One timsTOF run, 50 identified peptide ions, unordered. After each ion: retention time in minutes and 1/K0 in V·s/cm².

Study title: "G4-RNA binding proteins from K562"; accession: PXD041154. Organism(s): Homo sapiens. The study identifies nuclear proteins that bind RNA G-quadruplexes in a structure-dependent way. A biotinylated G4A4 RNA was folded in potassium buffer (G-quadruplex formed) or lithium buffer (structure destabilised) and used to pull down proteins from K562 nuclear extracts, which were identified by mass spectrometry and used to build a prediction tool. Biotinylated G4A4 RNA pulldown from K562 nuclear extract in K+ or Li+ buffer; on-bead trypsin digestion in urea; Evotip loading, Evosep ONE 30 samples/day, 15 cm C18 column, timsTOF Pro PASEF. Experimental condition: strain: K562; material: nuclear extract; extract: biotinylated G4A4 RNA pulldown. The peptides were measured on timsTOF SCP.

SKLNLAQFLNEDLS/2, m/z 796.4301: 38.9 min, 1/K0 1.027
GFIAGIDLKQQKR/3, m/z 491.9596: 19.9 min, 1/K0 0.796
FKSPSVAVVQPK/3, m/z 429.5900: 17.0 min, 1/K0 0.768
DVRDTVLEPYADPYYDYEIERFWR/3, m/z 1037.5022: 41.8 min, 1/K0 1.035
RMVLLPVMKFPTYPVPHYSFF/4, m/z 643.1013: 42.1 min, 1/K0 0.931
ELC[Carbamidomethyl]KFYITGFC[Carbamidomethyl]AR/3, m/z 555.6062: 29.3 min, 1/K0 0.815
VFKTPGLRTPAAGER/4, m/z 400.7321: 15.8 min, 1/K0 0.777
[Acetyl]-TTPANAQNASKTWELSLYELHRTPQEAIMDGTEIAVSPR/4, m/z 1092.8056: 40.9 min, 1/K0 1.248
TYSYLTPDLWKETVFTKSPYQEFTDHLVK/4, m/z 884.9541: 39.8 min, 1/K0 1.056
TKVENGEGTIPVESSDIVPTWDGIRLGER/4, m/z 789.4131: 32.1 min, 1/K0 0.985
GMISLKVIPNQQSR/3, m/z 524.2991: 23.4 min, 1/K0 0.743
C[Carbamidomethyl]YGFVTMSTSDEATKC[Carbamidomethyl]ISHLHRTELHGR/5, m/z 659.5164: 22.7 min, 1/K0 0.893
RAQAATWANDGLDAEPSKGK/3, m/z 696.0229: 16.4 min, 1/K0 0.943
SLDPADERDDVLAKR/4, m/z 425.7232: 17.2 min, 1/K0 0.753
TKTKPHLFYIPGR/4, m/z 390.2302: 17.7 min, 1/K0 0.751
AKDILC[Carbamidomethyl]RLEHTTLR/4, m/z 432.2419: 22.2 min, 1/K0 0.746
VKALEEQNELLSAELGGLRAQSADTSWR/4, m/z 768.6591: 33.5 min, 1/K0 1.005
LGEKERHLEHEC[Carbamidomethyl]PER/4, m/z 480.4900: 8.4 min, 1/K0 0.780
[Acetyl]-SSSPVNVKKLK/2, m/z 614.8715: 13.5 min, 1/K0 0.927
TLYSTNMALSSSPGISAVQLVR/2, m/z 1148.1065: 34.8 min, 1/K0 1.228
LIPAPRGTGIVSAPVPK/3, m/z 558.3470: 21.1 min, 1/K0 0.899
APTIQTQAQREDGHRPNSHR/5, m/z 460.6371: 7.8 min, 1/K0 0.740
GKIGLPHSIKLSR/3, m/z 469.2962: 17.2 min, 1/K0 0.813
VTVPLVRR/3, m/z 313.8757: 16.1 min, 1/K0 0.674
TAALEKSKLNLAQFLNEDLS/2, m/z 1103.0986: 35.9 min, 1/K0 1.252
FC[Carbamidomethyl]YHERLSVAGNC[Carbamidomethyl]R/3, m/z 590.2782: 16.1 min, 1/K0 0.830
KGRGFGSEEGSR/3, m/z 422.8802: 6.2 min, 1/K0 0.695
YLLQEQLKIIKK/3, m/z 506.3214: 23.4 min, 1/K0 0.769
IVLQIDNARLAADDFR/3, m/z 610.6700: 30.3 min, 1/K0 0.872
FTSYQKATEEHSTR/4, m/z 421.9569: 9.8 min, 1/K0 0.755
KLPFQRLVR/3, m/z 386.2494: 19.0 min, 1/K0 0.721
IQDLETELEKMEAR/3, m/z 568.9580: 31.7 min, 1/K0 0.826
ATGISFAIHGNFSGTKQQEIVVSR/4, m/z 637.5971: 25.8 min, 1/K0 0.945
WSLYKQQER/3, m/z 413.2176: 18.0 min, 1/K0 0.703
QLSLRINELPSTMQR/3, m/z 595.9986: 27.5 min, 1/K0 0.807
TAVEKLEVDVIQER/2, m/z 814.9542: 25.5 min, 1/K0 1.075
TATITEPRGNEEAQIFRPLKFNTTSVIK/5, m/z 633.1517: 28.1 min, 1/K0 0.934
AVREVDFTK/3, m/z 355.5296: 14.1 min, 1/K0 0.698
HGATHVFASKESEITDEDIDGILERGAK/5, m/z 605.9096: 26.0 min, 1/K0 0.919
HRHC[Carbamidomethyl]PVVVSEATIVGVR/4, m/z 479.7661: 17.7 min, 1/K0 0.798
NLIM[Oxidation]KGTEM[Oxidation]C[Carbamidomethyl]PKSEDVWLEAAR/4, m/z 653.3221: 24.1 min, 1/K0 0.888
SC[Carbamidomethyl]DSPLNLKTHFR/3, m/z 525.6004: 18.9 min, 1/K0 0.787
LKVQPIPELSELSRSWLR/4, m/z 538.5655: 37.3 min, 1/K0 0.847
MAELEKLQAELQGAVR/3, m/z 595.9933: 35.0 min, 1/K0 0.836
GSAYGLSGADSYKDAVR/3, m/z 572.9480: 19.3 min, 1/K0 0.868
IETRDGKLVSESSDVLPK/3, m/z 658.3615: 18.6 min, 1/K0 0.907
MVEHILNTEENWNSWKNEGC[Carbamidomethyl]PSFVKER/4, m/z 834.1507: 27.7 min, 1/K0 0.994
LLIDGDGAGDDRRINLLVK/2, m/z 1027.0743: 27.3 min, 1/K0 1.209
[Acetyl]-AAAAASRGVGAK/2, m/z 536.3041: 12.6 min, 1/K0 0.865
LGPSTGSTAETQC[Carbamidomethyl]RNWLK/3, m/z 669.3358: 20.7 min, 1/K0 0.860